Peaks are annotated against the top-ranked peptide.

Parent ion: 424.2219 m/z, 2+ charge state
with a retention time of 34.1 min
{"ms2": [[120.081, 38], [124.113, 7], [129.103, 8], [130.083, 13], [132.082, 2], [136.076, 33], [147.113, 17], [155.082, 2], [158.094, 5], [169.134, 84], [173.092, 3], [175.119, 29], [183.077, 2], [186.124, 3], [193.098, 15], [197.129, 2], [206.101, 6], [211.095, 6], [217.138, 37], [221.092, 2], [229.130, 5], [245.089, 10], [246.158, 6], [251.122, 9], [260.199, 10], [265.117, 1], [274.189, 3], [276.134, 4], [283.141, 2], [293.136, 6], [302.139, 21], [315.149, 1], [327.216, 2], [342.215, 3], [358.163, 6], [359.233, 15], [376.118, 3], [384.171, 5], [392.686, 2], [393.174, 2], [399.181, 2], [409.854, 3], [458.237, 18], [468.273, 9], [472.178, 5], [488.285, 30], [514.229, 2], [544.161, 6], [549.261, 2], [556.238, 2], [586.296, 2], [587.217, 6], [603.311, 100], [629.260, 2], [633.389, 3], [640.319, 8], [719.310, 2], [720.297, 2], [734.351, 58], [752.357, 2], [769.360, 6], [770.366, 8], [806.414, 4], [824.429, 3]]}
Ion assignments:
mz,ion
175.119,y1
246.158,y2
488.285,y4
603.311,y5
734.351,y6
158.094,y1-NH3
229.130,y2-NH3
342.215,y3-NH3
217.138,a2
358.163,DEL internal
376.118,MDE internal
Best candidate: LMDELAR
Conf.: 99%
Modified residues: none
Chemical formula: C35H62N10O12S
Precursor mass error: +2.7 ppm
Matched intensity: 39%
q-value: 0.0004
Source protein: ABC transporter, ATP-binding protein (BruAb1_1025, Q57DA9)
Taxon: Brucella abortus
Neutral mass: 846.429 Da

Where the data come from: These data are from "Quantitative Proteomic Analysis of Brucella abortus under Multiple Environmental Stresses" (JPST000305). Organism: Brucella abortus. Conditions of this sample: strain: 104-M; material: cells. For digestion, trypsin was used. MS used: Q Exactive.